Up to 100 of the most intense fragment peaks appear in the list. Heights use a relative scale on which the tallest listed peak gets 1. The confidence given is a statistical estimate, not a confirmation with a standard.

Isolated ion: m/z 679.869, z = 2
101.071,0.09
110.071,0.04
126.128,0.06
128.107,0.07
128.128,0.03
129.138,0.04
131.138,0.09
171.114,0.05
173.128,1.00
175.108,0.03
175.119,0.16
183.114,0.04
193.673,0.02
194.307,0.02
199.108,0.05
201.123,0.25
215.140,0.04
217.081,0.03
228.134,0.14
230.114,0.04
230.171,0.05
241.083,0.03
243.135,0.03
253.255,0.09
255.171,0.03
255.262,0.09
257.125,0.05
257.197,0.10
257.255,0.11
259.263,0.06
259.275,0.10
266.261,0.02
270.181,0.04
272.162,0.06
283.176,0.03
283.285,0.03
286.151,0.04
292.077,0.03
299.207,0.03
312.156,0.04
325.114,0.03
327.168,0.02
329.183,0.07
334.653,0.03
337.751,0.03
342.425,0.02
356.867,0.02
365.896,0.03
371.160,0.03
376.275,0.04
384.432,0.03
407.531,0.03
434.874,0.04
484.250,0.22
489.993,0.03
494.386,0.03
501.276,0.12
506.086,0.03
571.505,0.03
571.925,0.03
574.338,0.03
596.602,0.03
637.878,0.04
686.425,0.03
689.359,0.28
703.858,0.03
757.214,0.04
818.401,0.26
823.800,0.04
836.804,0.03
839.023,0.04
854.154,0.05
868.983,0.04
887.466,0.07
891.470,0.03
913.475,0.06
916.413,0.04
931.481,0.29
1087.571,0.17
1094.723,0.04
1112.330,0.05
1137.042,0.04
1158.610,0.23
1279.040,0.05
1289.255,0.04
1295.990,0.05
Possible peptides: {"TVAGVLESTPTQR": "99%"}
Modifications: none; Theoretical neutral mass: 1357.7201 Da; Matched intensity: 60%; Cleavages seen: 8 of 12; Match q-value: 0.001; Source protein: LIM zinc-binding domain-containing protein (MGAL_10B005440, A0A8B6GV25); Position in protein: 350-362; Species: Mytilus galloprovincialis; Neutral mass: 1357.723 Da
Fragment annotation:
immonium Q	101.071
int(VA)	171.114
a2	173.128
y1	175.119
b2-H2O	183.114
int(TP)	199.108
b2	201.123
int(LE-CO)	215.140
int(ES)	217.081
int(VAG)	228.134
int(TQ)	230.114
int(LE)	243.135
int(GVL)	270.181
b3	272.162
y2-NH3	286.151
int(PTQ)	327.168
b4	329.183
y4-NH3	484.250
y4	501.276
y6	689.359
y7	818.401
y8-H2O	913.475
y8	931.481
y10	1087.571
y11	1158.610

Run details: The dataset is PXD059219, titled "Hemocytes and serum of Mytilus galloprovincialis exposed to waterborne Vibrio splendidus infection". The sample was prepared from Mytilus galloprovincialis. Recorded for this sample: run type: fraction series; material: hemocytes; tmt mix: 5 control and 5 Vibrio splendidus infected pools; fraction: high pH fraction 2. Enzyme: trypsin. Data were collected on LTQ Orbitrap Elite.